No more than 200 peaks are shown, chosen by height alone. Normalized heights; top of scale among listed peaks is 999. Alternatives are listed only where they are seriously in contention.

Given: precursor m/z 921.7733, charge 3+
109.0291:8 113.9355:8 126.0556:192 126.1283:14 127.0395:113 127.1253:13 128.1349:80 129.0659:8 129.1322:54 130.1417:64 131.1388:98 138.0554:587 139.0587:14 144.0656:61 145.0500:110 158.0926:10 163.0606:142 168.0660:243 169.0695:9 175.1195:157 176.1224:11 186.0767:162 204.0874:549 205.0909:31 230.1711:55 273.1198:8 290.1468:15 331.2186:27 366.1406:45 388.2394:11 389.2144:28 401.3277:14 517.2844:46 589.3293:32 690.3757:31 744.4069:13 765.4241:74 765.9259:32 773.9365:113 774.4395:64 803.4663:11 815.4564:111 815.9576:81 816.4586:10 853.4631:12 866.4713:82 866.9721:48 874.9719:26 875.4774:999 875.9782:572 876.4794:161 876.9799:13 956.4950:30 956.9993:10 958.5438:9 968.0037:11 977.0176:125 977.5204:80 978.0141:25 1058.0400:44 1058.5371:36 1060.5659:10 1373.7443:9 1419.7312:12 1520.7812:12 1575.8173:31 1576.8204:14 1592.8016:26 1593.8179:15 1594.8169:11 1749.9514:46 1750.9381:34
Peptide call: [+229.1629]-TGEIN[+1216.4229]ITSIVDR - 90%
Mods: a TMT 6/10/11-plex tag on the N-terminus and an N-glycan of composition HexNAc2Hex5 on N5
Monoisotopic mass: 2762.2794 Da
Precursor error: +6.8 ppm
Observed mass: 2762.298 Da
Residues the ladder does not order: I4-N5, S8-I9
Peak annotations:
126.13,reporter ion
127.13,reporter ion
128.13,reporter ion
129.13,reporter ion
130.14,reporter ion
131.14,reporter ion
138.06,HexNAc fragment
139.06,HexNAc fragment 13C
144.07,HexNAc fragment
168.07,HexNAc-2H2O
169.07,HexNAc-2H2O 13C
175.12,y1
176.12,y1 13C
186.08,HexNAc-H2O
204.09,HexNAc
205.09,HexNAc 13C
230.17,cleaved tag
290.15,y2
331.22,b1
366.14,HexHexNAc
388.24,b2
389.21,y3
517.28,b3
589.33,y5
690.38,y6
744.41,b5
773.94,Y0^2
774.44,Y0^2 13C
803.47,y7
875.48,Y1^2
875.98,Y1^2 13C
876.48,Y1^2 13C2
876.98,Y1^2 13C3
977.02,Y2^2
977.52,Y2^2 13C
978.01,Y2^2 13C2
1058.04,Y3^2
1058.54,Y3^2 13C
1749.95,Y1

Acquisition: The sample under study is from Mus musculus. The study asks how the depalmitoylation enzyme APT1 (Lypla1) shapes insulin secretion and β-cell failure in diabetes. Palmitoylated proteins were enriched by acyl-resin assisted capture from pancreatic islets of APT1 global knockout mice and profiled by TMT-labelled proteomics to find APT1 substrates, leading to Scamp1. Sample conditions: material: pancreatic islets; extract: acyl-RAC palmitoylated protein enrichment. The peptides result from digestion with trypsin. MS/MS acquired on Q Exactive HF.